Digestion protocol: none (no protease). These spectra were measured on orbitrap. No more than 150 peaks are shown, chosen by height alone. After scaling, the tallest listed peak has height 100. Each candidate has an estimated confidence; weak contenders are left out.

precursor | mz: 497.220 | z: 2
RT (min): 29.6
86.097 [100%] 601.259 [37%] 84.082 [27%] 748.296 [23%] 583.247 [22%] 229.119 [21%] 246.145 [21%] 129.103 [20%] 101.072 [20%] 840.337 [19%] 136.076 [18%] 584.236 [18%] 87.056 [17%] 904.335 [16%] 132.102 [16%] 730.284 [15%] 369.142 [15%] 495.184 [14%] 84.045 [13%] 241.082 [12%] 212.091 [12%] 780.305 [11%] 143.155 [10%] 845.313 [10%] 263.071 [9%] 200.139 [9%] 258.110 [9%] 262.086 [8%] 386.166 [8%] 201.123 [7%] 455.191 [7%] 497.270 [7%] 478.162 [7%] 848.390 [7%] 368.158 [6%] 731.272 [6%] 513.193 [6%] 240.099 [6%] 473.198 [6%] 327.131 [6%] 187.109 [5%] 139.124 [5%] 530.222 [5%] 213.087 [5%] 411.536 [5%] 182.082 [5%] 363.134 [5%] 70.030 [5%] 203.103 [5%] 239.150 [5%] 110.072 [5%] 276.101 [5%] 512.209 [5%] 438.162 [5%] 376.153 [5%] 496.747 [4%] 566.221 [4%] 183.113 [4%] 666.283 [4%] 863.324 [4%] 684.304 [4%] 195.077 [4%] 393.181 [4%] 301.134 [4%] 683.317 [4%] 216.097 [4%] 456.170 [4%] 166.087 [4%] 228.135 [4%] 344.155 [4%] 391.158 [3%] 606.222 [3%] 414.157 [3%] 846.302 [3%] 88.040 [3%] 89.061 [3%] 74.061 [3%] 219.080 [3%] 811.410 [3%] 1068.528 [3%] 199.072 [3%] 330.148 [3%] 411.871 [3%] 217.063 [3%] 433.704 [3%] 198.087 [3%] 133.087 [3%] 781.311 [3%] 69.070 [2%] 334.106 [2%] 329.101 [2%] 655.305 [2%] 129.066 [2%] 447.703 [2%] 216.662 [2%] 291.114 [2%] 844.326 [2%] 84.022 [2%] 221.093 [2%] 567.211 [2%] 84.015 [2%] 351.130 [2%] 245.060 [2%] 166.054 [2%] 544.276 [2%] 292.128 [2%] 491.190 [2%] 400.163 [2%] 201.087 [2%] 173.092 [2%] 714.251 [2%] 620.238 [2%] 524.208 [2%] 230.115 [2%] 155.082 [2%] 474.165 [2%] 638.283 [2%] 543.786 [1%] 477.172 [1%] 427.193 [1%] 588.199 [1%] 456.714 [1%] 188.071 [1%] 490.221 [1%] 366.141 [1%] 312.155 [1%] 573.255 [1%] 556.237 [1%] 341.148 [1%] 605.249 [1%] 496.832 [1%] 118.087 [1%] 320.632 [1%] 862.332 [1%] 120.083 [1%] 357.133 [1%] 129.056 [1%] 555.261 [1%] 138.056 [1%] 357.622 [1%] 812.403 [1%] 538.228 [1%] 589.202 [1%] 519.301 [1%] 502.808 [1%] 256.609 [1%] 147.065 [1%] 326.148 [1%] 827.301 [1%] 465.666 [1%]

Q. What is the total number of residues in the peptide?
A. Residue count: 9.

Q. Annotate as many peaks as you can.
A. 84.045 imm E-H2O, 86.097 imm L/I, 87.056 imm N, 101.072 a1+, 129.066 GA internal, 132.102 y1+, 198.087 QS-H2O internal, 216.097 QS internal, 219.080 AM(+15.99) internal, 228.135 y2-H2O+, 229.119 y2-NH3+, 230.115 a2+, 240.099 b2-H2O+, 241.082 b2-NH3+, 246.145 y2+, 258.110 b2+, 262.086 M(+15.99)N internal, 276.101 GAM(+15.99) internal, 344.155 QSGA internal, 363.134 SGAM(+15.99) internal, 368.158 b3-H2O+, 369.142 b3-NH3+, 376.153 y3-NH3+, 386.166 b3+, 393.181 y3+, 455.191 b4-H2O+, 456.170 b4-NH3+, 473.198 b4+, 512.209 b5-H2O+, 513.193 b5-NH3+, 530.222 b5+, 544.276 y6-CH4SO+, 583.247 b6-H2O+, 584.236 b6-NH3+, 601.259 b6+, 730.284 b7-H2O+, 731.272 b7-NH3+, 748.296 b7+, 844.326 b8-H2O+, 845.313 b8-NH3+, 862.332 b8+

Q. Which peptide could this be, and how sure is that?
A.
1) QEQSGAM(+15.99)NI | 99%

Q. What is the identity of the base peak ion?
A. The peak at m/z 86.097 is the ion imm L/I, which here means the immonium ion of leucine or isoleucine.